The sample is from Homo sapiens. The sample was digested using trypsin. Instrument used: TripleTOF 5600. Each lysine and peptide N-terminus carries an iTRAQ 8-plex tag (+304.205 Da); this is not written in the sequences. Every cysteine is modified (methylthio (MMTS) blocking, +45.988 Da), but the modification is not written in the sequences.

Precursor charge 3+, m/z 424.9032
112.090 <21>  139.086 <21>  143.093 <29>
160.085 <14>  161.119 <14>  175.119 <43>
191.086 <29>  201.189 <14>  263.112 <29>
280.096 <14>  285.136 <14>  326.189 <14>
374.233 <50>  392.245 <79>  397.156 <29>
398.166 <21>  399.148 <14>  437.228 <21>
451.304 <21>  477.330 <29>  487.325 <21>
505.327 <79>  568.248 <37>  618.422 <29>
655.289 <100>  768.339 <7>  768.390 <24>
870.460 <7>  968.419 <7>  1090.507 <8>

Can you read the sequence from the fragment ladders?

A neutral mass of 1271.688 Da follows from the precursor at m/z 424.9032 with charge 3+.

Starting from water plus a proton (19.018), the y series reads from the C-terminus:
y1 175.119: +156.101 = R
y? 568.248: +393.129 = an unassigned stretch
y? 655.289: +87.041 = S
From: last y ion; to: whole peptide (MH+); difference: 617.41 = an unassigned stretch

Starting from a proton (1.007), the b series reads from the N-terminus:
b1 392.245: +391.238 = S with the terminal +304.21
b2 505.327: +113.082 = L/I
b3 618.422: +113.095 = L/I

Putting the steps together: SLLS<393.129>R. This is not a full sequence. Leu and Ile weigh the same, so both are written L.

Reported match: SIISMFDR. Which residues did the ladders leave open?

- MFD: calculated 393.136, observed 393.129
Its calculated mass is 1271.685 Da, and the precursor gives 1271.688.

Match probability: 99%
Labelled peaks: 655.29: y5, 392.25: b1, 505.33: b2, 175.12: y1, 568.25: y4, 477.33: a2, 618.42: b3, 487.33: b2-H2O